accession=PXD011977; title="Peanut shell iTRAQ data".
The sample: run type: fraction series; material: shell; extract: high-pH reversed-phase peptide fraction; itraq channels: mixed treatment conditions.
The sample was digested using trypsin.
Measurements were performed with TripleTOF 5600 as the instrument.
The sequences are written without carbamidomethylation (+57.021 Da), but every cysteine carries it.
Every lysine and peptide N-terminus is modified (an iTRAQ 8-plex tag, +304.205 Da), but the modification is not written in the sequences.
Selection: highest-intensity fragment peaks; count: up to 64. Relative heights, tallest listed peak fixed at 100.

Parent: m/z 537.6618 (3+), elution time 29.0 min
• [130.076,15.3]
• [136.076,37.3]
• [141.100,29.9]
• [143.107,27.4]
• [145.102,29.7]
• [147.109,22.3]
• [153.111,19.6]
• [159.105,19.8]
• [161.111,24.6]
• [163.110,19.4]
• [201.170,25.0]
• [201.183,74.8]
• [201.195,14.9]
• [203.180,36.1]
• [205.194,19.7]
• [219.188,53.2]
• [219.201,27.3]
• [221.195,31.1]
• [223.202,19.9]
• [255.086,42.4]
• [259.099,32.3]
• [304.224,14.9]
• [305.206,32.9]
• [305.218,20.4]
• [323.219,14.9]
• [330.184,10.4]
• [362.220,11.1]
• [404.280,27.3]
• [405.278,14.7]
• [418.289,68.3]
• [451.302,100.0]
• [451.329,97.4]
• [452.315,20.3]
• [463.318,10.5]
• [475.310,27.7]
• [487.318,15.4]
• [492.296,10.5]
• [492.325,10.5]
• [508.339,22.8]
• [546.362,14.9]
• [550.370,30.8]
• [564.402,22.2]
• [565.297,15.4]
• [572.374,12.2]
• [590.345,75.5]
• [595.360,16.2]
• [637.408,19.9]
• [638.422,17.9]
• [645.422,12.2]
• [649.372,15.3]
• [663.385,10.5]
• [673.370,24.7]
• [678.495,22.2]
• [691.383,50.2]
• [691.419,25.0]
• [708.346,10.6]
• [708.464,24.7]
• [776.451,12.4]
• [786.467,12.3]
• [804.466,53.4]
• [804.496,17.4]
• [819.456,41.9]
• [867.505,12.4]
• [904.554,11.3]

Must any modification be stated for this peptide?
Modifications to report: none.

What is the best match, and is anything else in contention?
LGDTIVASVK
P(correct): 99%

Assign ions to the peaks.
[(590.345, "b3"), (418.289, "b1"), (804.466, "b5"), (691.383, "b4"), (305.206, "tag ion"), (550.370, "y2"), (475.310, "b2"), (691.419, "y4-NH3"), (673.370, "b4-H2O"), (637.408, "y3"), (786.467, "b5-H2O"), (663.385, "a4")]

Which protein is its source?
50S ribosomal protein (Ahy_A01g004134, A0A445EV02), residues 81 to 90.

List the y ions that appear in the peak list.
y2 and y3.